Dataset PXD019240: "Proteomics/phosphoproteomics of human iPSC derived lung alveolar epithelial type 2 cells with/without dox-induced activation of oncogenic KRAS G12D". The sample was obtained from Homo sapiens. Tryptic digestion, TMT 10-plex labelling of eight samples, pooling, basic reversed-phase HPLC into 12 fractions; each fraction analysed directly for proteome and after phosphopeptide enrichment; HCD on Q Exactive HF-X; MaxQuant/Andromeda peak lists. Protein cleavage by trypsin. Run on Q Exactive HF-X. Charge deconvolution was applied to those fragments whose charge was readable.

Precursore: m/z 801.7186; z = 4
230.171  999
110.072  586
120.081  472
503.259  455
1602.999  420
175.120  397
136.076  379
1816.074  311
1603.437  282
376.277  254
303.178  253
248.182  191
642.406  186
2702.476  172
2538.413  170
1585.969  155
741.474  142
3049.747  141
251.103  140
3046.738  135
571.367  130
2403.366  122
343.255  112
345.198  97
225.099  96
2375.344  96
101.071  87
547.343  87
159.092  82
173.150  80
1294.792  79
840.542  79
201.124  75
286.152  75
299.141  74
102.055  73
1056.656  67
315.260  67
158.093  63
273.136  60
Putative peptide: (+229.16)-DLLAVVFYGTEK(+229.16)DK(+229.16)NSVNFK(+229.16)
Confidence: fairly confident
Calculated mass: 3202.8413 Da
Error: +1.2 ppm
Matched intensity: 36%
Bond coverage: 7 of 19
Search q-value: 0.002
Neutral mass: 3202.845 Da
Order not shown by the fragments: F7-D13, K14-F19
Peaks accounted for:
376.277	y1
1294.792	y7
345.198	b1
571.367	b3
642.406	b4
741.474	b5
840.542	b6
102.055	immonium E
120.081	immonium F
136.076	immonium Y
230.171	cleaved tag